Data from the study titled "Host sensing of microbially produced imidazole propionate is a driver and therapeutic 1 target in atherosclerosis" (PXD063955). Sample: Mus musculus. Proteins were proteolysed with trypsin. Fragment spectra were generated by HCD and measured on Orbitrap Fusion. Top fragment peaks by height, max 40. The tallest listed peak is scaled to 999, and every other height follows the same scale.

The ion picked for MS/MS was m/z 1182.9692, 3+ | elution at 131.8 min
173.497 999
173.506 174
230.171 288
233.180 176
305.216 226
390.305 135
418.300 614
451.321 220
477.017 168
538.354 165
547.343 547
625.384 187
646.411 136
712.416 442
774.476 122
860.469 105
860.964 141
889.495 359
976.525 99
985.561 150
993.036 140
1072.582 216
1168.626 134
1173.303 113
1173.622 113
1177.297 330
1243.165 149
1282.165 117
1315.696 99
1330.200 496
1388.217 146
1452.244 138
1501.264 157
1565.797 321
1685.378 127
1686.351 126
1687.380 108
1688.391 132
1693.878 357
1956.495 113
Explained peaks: 451.321 is y1; 538.354 is y2; 625.384 is y3; 712.416 is y4; 985.561 is y7; 1072.582 is y8; 418.300 is b1; 547.343 is b2; 646.411 is b3; 774.476 is b4; 889.495 is b5; 976.525 is b6; 860.469 is b14^2; 1168.626 is y9-17; 390.305 is a1; 1177.297 is parent-17^3; 305.216 is whole tag; 860.964 is b14^2 isotope
Rank 1: [TMTpro]-IEVQDSSGGTTALRPSASTQALSSSVSSSK[TMTpro] - 0.90
Chemical formula: C135[13C]14H254N38[15N]4O56
Error: +5.3 ppm
Share of listed intensity explained: 48%
Bond coverage: 13 of 29
Measured neutral mass: 3545.886 Da
Stretches of unproven order: S7-R14, P15-L22, S24-V26